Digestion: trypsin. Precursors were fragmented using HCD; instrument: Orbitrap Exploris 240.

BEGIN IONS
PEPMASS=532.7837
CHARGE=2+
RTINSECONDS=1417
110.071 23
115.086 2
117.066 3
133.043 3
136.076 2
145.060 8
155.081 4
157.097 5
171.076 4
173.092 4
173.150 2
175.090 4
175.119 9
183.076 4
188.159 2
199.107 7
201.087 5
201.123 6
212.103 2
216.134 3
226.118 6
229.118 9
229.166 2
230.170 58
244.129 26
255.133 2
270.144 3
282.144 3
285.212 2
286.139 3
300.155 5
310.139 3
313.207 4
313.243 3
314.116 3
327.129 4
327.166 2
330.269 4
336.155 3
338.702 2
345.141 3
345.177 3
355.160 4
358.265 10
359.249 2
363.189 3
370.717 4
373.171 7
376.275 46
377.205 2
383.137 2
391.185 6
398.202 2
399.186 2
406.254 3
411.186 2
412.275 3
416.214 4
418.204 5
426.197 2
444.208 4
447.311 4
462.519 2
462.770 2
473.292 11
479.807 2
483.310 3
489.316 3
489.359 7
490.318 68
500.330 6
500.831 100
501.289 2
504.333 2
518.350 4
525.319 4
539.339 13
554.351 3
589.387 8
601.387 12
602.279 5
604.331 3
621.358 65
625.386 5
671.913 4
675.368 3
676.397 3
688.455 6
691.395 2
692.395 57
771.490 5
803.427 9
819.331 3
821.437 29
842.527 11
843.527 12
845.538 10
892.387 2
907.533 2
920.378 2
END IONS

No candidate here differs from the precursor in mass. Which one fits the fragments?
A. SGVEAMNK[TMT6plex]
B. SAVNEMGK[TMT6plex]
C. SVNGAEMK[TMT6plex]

A - SGVEAMNK[TMT6plex].

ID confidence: 99%
Fragment annotation:
a2 117.066
b2 145.060
int(GV) 157.097
int(EA-CO) 173.092
int(EA-H2O) 183.076
int(EA) 201.087
int(VE-CO) 201.123
a3 216.134
b3-H2O 226.118
int(VE) 229.118
cleaved tag 230.170
b3 244.129
int(VEA-H2O) 282.144
int(GVE) 286.139
int(VEA) 300.155
a4 345.177
b4-H2O 355.160
y1-H2O 358.265
y1-NH3 359.249
b4 373.171
y1 376.275
a5 416.214
b5-H2O 426.197
b5 444.208
y2-NH3 473.292
y2 490.318
y3-NH3 604.331
y3 621.358
y4-NH3 675.368
y4 692.395
y5-H2O 803.427
y5 821.437